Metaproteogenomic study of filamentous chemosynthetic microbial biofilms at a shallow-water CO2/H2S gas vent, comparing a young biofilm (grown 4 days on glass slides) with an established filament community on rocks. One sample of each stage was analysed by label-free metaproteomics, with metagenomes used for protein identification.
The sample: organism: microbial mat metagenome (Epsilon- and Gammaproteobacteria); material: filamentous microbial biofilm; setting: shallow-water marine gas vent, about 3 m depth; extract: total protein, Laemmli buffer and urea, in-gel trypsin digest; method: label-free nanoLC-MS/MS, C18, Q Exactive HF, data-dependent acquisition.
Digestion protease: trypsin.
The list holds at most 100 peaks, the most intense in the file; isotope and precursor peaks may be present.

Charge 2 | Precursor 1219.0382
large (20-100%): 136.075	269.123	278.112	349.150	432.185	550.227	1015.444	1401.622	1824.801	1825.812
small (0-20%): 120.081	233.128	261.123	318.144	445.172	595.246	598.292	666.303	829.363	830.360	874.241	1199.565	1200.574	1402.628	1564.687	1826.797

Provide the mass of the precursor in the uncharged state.
Take the m/z, subtract 1.00728, multiply what remains by 2, and you get 2436.062 Da.

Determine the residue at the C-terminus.
Arginine, R.

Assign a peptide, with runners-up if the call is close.
YNATYPYYSDAIWYMTQMR (prob. 0.99)

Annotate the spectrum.
136.075: imm. Y
233.128: internal YP-CO
261.123: internal YP
278.112: b2
349.150: b3
432.185: b4-H2O
595.246: b5-H2O
666.303: y5
829.363: y6
830.360: y6 isotope
1015.444: y7
1199.565: y9
1200.574: y9 isotope
1401.622: y11
1402.628: y11 isotope
1564.687: y12
1824.801: y14
1825.812: y14 isotope

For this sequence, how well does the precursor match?
A theoretical m/z of 1219.0350 puts the error at +2.6 ppm.

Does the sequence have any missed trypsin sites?
None were missed.